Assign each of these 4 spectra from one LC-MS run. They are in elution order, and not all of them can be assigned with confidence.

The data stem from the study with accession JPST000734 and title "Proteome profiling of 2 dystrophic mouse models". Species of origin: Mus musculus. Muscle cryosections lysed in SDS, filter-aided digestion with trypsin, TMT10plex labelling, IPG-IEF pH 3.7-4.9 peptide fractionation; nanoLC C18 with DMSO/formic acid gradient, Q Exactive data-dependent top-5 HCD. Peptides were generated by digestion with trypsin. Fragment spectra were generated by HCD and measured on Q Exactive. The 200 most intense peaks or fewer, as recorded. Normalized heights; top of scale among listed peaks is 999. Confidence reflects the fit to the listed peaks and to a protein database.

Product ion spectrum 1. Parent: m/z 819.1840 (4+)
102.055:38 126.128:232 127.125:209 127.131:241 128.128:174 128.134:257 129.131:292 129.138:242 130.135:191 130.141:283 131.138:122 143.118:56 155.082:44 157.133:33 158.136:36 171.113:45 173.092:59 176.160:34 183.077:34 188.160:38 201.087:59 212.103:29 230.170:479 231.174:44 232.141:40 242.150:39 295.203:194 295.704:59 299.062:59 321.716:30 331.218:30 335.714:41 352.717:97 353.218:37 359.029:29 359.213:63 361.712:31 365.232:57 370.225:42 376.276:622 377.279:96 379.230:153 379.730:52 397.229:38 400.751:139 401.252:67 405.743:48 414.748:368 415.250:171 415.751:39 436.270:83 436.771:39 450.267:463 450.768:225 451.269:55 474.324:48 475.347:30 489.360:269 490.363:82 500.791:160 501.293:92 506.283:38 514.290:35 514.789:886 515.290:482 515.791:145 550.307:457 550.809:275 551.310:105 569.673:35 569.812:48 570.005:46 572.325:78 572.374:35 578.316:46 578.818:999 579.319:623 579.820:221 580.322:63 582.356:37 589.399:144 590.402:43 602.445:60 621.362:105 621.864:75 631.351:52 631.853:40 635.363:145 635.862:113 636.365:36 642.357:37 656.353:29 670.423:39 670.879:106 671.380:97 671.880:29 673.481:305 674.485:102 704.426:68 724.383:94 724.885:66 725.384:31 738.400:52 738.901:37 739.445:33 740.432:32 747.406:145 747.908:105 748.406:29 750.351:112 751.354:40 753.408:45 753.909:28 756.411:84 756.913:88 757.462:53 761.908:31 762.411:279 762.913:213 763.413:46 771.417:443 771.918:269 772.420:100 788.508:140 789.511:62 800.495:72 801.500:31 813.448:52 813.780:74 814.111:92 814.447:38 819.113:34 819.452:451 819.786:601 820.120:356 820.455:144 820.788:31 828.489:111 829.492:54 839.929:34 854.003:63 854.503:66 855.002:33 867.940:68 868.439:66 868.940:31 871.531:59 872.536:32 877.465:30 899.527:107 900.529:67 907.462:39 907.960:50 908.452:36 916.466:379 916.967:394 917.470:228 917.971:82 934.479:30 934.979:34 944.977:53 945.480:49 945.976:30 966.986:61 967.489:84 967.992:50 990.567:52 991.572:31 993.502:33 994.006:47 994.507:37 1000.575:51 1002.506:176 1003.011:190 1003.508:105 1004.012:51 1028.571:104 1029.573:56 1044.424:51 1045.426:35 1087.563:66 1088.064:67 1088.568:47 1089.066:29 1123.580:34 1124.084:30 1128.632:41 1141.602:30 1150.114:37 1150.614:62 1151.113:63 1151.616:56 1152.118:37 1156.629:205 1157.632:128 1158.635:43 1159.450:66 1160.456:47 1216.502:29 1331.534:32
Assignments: 376.28 [y1], 489.36 [y2], 602.45 [y3], 673.48 [y4], 788.51 [y5], 990.57 [y7], 631.35 [y9++], 724.38 [y11++], 867.94 [y14++], 916.47 [y15++], 966.99 [y16++], 1002.51 [y17++], 1087.56 [y19++], 670.42 [b5], 335.71 [b5++], 379.23 [b6++], 828.49 [b7], 414.75 [b7++], 899.53 [b8], 450.27 [b8++], 1028.57 [b9], 514.79 [b9++], 550.31 [b10++], 1156.63 [b11], 578.82 [b11++], 635.36 [b12++], 670.88 [b13++], 907.46 [y15-H2O++], 907.96 [y15-NH3++], 993.50 [y17-H2O++], 582.36 [b4-NH3], 739.45 [b6-H2O], 740.43 [b6-NH3], 370.23 [b6-H2O++], 405.74 [b7-H2O++], 569.81 [b11-H2O++], 800.50 [a7], 871.53 [a8], 1000.58 [a9], 1128.63 [a11], 143.12 [GI-CO internal], 155.08 [PG internal], 171.11 [GI internal], 173.09 [AT internal], 183.08 [AE-H2O internal], 201.09 [AE internal], 242.15 [AGI internal], 102.06 [imm. E], 230.17 [whole tag], 126.13 [reporter], 127.13 [reporter], 127.13 [reporter], 128.13 [reporter], 128.13 [reporter], 129.13 [reporter], 129.14 [reporter], 130.14 [reporter], 130.14 [reporter], 131.14 [reporter], 231.17 [whole tag M+1], 377.28 [y1 M+1], 379.73 [b6++ M+1], 415.25 [b7++ M+1], 415.75 [b7++ M+2], 450.77 [b8++ M+1], 451.27 [b8++ M+2], 490.36 [y2 M+1], 515.29 [b9++ M+1], 515.79 [b9++ M+2], 550.81 [b10++ M+1], 551.31 [b10++ M+2], 579.32 [b11++ M+1], 579.82 [b11++ M+2], 580.32 [b11++ M+3], 631.85 [y9++ M+1], 635.86 [b12++ M+1], 636.37 [b12++ M+2], 671.38 [b13++ M+1], 671.88 [b13++ M+2], 674.49 [y4 M+1], 724.89 [y11++ M+1], 725.38 [y11++ M+2], 789.51 [y5 M+1], 801.50 [a7 M+1], 829.49 [b7 M+1], 868.44 [y14++ M+1], 868.94 [y14++ M+2], 872.54 [a8 M+1], 900.53 [b8 M+1], 916.97 [y15++ M+1], 917.47 [y15++ M+2], 917.97 [y15++ M+3], 967.49 [y16++ M+1], 967.99 [y16++ M+2], 991.57 [y7 M+1], 994.01 [y17-H2O++ M+1], 994.51 [y17-H2O++ M+2], 1003.01 [y17++ M+1], 1003.51 [y17++ M+2], 1004.01 [y17++ M+3], 1029.57 [b9 M+1], 1088.06 [y19++ M+1], 1088.57 [y19++ M+2], 1089.07 [y19++ M+3], 1157.63 [b11 M+1], 1158.64 [b11 M+2]
Sequence: (tmt)-RAAAASAAEAGIATPGTEGERDSDDALLK(tmt) isolated at M+1, 0.99
Chemical formula: C131[13C]8H232N38[15N]2O50
Residues the ladder does not order: R1-A5, G16-E18, G19-E20, R21-D22, S23-D24

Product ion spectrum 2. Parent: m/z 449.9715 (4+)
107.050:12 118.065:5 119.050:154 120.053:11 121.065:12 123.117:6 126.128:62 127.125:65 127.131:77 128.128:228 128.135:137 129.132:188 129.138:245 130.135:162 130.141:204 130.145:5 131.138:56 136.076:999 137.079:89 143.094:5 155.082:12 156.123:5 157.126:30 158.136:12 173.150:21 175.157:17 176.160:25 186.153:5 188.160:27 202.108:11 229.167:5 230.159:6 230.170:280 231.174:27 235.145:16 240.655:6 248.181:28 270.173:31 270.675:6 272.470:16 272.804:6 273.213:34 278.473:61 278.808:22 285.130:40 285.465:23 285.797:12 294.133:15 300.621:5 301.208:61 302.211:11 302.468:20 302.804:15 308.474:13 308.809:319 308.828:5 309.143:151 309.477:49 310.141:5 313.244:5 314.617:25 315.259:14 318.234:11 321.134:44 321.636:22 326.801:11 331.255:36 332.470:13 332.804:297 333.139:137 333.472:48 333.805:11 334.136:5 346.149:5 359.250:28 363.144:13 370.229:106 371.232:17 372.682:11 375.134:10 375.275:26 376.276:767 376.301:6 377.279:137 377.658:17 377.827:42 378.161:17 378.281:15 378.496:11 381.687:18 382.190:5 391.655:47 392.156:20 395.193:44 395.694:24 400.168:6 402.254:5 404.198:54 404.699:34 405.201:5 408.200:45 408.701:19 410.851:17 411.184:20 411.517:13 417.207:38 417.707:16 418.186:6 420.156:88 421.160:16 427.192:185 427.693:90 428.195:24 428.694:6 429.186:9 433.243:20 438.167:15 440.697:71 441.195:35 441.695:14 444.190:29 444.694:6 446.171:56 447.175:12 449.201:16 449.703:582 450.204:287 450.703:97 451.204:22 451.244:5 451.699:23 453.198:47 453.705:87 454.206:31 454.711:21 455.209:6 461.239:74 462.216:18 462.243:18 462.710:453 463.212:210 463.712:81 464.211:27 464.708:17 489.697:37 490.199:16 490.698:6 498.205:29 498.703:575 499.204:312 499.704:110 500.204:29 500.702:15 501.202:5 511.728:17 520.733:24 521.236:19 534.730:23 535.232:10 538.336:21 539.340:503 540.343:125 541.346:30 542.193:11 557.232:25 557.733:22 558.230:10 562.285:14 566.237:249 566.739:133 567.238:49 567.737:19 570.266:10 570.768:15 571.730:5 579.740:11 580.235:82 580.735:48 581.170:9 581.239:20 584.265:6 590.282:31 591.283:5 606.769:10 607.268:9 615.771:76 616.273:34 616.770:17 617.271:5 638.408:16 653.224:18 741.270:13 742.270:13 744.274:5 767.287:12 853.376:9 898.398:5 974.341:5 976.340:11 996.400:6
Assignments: 376.28 [y1], 539.34 [y2], 270.17 [y2++], 638.41 [y3], 301.21 [b1], 461.24 [b2], 590.28 [b3], 996.40 [b7], 359.25 [y1-NH3], 273.21 [a1], 433.24 [a2], 562.29 [a3], 136.08 [imm. Y], 230.17 [whole tag], 126.13 [reporter], 127.13 [reporter], 127.13 [reporter], 128.13 [reporter], 128.14 [reporter], 129.13 [reporter], 129.14 [reporter], 130.14 [reporter], 130.14 [reporter], 130.15 [reporter], 131.14 [reporter], 137.08 [imm. Y M+1], 231.17 [whole tag M+1], 270.68 [y2++ M+1], 302.21 [b1 M+1], 377.28 [y1 M+1], 462.24 [b2 M+1], 540.34 [y2 M+1], 541.35 [y2 M+2], 591.28 [b3 M+1]
Sequence: (tmt)-AC(cam)EPGVDYVYK(tmt) + a calcium ion in place of two protons (+37.947 Da) (site open), 0.90

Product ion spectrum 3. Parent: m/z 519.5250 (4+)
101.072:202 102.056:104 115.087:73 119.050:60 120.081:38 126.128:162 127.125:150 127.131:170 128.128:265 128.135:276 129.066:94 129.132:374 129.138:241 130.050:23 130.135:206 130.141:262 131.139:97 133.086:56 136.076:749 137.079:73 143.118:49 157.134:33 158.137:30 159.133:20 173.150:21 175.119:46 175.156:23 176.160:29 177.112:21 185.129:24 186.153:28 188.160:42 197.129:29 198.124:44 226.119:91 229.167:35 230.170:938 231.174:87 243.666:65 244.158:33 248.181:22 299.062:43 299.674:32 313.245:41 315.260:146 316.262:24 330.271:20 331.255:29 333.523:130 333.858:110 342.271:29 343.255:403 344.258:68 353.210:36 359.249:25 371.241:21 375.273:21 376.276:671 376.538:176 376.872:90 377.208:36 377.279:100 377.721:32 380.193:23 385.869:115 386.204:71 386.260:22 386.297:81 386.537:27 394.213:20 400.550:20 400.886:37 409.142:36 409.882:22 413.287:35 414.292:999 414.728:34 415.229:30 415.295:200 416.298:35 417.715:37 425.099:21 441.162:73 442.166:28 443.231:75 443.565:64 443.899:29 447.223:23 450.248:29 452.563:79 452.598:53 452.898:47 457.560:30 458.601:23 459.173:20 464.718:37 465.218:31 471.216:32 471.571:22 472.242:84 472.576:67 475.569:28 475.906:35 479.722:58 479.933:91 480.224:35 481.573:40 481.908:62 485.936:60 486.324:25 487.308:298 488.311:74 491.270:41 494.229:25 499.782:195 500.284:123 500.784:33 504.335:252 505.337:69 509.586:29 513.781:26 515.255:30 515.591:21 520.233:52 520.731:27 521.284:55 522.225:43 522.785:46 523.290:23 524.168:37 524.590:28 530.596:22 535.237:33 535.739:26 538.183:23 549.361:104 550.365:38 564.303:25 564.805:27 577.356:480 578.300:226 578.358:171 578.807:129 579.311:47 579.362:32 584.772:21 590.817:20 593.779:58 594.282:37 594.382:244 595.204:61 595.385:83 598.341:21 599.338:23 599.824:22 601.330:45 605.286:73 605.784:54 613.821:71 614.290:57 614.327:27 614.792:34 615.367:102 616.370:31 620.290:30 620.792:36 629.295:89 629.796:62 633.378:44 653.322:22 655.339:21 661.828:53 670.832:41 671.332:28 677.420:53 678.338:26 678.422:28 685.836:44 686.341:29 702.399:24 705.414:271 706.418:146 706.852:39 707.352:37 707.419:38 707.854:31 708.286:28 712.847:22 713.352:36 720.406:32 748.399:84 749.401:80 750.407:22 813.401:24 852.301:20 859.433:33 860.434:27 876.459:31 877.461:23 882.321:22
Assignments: 376.28 [y1], 504.34 [y2], 633.38 [y3], 720.41 [y4], 593.78 [y8++], 629.30 [y9++], 685.84 [y10++], 343.26 [b1], 414.29 [b2], 577.36 [b3], 705.41 [b4], 359.25 [y1-NH3], 486.32 [y2-H2O], 487.31 [y2-NH3], 244.16 [y2-NH3++], 615.37 [y3-H2O], 702.40 [y4-H2O], 535.24 [y7-H2O++], 584.77 [y8-H2O++], 620.29 [y9-H2O++], 315.26 [a1], 386.30 [a2], 549.36 [a3], 677.42 [a4], 157.13 [LA-CO internal], 185.13 [LA internal], 409.14 [AVE(ca)A internal], 101.07 [imm. Q], 102.06 [imm. E], 136.08 [imm. Y], 230.17 [whole tag], 126.13 [reporter], 127.13 [reporter], 127.13 [reporter], 128.13 [reporter], 128.14 [reporter], 129.13 [reporter], 129.14 [reporter], 130.14 [reporter], 130.14 [reporter], 131.14 [reporter], 137.08 [imm. Y M+1], 231.17 [whole tag M+1], 316.26 [a1 M+1], 344.26 [b1 M+1], 415.30 [b2 M+1], 416.30 [b2 M+2], 488.31 [y2-NH3 M+1], 505.34 [y2 M+1], 535.74 [y7-H2O++ M+1], 550.37 [a3 M+1], 578.36 [b3 M+1], 579.36 [b3 M+2], 594.28 [y8++ M+1], 616.37 [y3-H2O M+1], 620.79 [y9-H2O++ M+1], 629.80 [y9++ M+1], 678.42 [a4 M+1], 686.34 [y10++ M+1], 706.42 [b4 M+1], 707.42 [b4 M+2]
Sequence: (tmt)-IAYQLAVEAESEQK(tmt), carrying a calcium ion in place of two protons (+37.947 Da) at an undetermined site, 0.90
Protein: Coatomer subunit beta' (Copb2, O55029)
Position in protein: 656-669
Taxon: Mus musculus

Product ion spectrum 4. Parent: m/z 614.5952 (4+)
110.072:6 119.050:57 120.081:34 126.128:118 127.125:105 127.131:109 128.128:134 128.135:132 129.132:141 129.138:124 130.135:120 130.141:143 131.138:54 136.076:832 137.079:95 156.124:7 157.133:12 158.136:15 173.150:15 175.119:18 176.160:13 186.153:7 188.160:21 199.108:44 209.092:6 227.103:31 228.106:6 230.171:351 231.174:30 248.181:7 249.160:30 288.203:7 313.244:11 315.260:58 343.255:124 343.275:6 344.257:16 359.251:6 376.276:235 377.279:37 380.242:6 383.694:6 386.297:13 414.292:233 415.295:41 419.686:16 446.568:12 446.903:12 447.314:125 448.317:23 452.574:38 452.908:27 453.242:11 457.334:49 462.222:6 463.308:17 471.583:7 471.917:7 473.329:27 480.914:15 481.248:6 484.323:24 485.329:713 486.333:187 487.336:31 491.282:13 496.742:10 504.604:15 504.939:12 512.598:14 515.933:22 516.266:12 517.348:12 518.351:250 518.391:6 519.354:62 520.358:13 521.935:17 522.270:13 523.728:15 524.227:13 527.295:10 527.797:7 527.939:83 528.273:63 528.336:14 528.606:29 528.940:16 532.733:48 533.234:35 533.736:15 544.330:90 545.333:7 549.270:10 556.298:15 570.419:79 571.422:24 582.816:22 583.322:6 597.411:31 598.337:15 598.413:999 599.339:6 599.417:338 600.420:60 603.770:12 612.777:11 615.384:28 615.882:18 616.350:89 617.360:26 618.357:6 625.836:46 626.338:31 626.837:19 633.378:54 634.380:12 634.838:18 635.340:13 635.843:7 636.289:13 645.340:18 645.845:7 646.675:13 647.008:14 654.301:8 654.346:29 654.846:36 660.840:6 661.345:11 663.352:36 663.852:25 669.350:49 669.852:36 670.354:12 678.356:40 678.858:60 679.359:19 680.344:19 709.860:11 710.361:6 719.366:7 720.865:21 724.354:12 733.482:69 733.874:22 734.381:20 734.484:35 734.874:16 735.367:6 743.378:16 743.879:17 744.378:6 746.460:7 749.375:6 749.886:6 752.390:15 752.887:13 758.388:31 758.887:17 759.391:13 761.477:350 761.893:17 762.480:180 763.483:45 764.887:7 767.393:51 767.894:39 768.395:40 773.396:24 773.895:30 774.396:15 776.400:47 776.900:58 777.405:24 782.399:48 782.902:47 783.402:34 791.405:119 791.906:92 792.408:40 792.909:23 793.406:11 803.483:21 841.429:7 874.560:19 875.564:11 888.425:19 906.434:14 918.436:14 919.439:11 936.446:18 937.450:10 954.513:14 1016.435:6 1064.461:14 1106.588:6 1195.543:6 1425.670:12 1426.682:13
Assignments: no assignments
Sequence: unassigned